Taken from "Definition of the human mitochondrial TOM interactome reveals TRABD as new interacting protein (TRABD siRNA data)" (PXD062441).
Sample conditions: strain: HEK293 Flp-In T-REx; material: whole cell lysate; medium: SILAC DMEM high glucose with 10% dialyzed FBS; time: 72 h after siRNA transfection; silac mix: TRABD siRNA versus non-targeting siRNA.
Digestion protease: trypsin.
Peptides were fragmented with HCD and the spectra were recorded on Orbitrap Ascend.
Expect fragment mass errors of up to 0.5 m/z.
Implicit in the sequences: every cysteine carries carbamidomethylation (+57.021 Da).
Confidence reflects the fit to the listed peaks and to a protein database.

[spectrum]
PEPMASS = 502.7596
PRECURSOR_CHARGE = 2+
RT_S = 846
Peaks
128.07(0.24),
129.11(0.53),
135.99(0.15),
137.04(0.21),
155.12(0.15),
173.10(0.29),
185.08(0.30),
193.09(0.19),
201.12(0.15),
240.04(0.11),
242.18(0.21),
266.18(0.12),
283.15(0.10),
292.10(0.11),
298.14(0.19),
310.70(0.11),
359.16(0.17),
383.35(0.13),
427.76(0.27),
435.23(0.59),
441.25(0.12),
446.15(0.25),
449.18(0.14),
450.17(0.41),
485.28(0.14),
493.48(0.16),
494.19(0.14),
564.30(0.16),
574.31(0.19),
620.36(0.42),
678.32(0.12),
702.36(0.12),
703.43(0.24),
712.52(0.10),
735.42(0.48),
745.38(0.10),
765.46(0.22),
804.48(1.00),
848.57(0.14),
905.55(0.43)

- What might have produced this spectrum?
  VTTEQYQK(+8.01) [firm]

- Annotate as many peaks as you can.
  y1 at 155.12, y2 at 283.15, y3 at 446.15, y4 at 574.31, y5 at 703.43, y6 at 804.48, y7 at 905.55, b2 at 201.12, y1-18 at 137.04, y2-17 at 266.18, a2 at 173.10, imm(Y) at 135.99

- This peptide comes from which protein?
  MICOS complex subunit MIC19 (CHCHD3, Q9NX63), residues 158 to 165.